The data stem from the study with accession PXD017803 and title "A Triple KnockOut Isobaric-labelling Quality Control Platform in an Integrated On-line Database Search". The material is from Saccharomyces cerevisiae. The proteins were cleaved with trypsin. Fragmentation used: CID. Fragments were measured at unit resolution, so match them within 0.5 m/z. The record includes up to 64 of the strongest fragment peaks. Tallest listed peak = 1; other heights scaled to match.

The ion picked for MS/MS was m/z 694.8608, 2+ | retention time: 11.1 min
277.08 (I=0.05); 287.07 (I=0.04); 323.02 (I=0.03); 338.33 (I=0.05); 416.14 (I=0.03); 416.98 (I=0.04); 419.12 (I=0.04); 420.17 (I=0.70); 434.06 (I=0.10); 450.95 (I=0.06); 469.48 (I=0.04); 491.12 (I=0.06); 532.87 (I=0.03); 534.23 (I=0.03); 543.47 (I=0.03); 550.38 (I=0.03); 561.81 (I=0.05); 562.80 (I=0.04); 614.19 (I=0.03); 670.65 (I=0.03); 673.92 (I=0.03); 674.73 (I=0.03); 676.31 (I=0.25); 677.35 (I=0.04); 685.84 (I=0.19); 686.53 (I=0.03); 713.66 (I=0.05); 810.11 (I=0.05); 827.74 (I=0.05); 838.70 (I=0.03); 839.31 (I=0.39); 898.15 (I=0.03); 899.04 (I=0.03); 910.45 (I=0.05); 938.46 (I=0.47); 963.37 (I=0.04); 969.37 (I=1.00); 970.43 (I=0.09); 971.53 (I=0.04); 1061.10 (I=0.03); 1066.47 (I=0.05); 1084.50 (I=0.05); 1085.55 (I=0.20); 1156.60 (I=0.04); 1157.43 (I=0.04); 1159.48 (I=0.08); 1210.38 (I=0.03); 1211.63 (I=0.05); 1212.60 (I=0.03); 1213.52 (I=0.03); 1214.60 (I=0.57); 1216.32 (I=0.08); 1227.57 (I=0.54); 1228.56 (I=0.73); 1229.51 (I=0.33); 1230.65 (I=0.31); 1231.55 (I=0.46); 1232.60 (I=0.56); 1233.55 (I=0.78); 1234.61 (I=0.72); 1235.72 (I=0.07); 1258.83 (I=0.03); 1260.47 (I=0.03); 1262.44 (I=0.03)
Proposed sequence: (itraq8)-DAANYVFER [99%]
Modifications: an iTRAQ 8-plex tag on the N-terminus
Elemental formula: C55[13C]7H93N16[15N]O19
Precursor mass error: +2.3 ppm
Intensity explained: 41%
Bond coverage: 7 of 8
Source protein: Single-stranded DNA-binding protein RIM1, mitochondrial (RIM1, P32445)
Species: Saccharomyces cerevisiae
Precursor neutral mass: 1387.707 Da
Termini: one end was not made by the enzyme
Residues the ladder does not order: A3-N4
Peak annotations: 550.38 [y4]; 969.37 [y8]; 420.17 [b1]; 491.12 [b2]; 676.31 [b4]; 839.31 [b5]; 938.46 [b6]; 1085.55 [b7]; 1214.60 [b8]; 287.07 [y2-NH3]; 434.06 [y3-NH3]; 534.23 [a3]; 910.45 [a6]; 685.84 [p-H2O 2+]; 677.35 [b4 13C]; 970.43 [y8 13C]